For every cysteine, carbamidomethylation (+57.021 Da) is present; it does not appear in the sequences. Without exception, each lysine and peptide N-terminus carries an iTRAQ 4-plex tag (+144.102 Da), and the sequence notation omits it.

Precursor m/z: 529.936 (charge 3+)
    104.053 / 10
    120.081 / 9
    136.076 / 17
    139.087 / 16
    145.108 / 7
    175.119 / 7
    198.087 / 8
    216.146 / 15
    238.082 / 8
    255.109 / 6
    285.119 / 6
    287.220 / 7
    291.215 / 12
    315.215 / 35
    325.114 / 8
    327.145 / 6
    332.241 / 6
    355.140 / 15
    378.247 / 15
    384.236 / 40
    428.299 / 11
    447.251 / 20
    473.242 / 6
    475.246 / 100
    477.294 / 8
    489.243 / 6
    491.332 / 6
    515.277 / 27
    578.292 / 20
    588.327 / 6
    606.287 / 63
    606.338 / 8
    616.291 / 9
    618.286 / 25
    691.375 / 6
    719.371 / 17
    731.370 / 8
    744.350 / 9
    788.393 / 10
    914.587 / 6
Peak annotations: [(175.12, "y1"), (616.29, "y4"), (744.35, "y5"), (489.24, "b3"), (618.29, "b4"), (731.37, "b5"), (104.05, "imm. M"), (120.08, "imm. F"), (136.08, "imm. Y"), (145.11, "cleaved tag")]
Peptide call: TENELLQMFYR, 0.99
PTMs: only the fixed ones | Molecular formula: C68[13C]3H110N17[15N]O21S | Theoretical neutral mass: 1586.7885 Da | Intensity explained: 17% | Bond coverage: 6 of 10 | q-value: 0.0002 | From protein: Coronin-2A (Coro2a, Q8C0P5) | Protein positions: 478-488 | Protein's organism: Mus musculus | Stretches of unproven order: T1-N3, M8-Y10

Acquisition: Source species: Mus musculus. Recorded for this sample: material: sperm; itraq mix: Cmtm4 knockout and wild type. The sample was digested using trypsin. Instrument: Q Exactive.